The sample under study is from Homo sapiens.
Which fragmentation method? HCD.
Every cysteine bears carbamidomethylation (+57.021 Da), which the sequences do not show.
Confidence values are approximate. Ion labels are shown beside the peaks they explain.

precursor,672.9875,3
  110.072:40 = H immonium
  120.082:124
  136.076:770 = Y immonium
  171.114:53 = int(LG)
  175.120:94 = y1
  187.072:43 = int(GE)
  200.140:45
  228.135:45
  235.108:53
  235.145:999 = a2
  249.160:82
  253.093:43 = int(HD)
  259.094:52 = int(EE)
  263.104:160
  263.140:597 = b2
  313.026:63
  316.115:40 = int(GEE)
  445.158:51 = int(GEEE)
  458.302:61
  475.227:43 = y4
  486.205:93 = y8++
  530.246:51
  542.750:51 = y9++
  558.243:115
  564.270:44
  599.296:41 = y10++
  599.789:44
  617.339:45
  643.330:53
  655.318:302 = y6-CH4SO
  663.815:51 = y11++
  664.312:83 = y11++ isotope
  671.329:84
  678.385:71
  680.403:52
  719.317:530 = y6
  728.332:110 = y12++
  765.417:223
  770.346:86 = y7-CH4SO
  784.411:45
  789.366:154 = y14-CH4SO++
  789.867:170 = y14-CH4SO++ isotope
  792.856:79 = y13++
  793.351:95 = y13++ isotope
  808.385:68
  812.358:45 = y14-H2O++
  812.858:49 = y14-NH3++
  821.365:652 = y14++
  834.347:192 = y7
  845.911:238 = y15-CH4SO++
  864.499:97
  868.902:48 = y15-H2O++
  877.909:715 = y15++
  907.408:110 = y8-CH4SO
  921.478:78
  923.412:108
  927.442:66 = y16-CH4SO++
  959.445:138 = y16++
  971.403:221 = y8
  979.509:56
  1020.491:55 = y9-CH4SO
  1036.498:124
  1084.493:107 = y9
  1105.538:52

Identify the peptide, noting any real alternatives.
VYLGEEELLHDPM(ox)GQDR
Match confidence: very high, 99%

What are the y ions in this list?
y1, y4, y6, y7, y8, y9, y10, y11, y12, y13, y14, y15 and y16.

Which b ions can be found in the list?
b2.

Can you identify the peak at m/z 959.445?
m/z 959.445 is due to y16++, that is, the last 16 residues (YLGEEELLHDPMGQDR), charge 2+.

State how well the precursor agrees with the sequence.
The computed m/z is 672.9826; the error is therefore +7.3 ppm.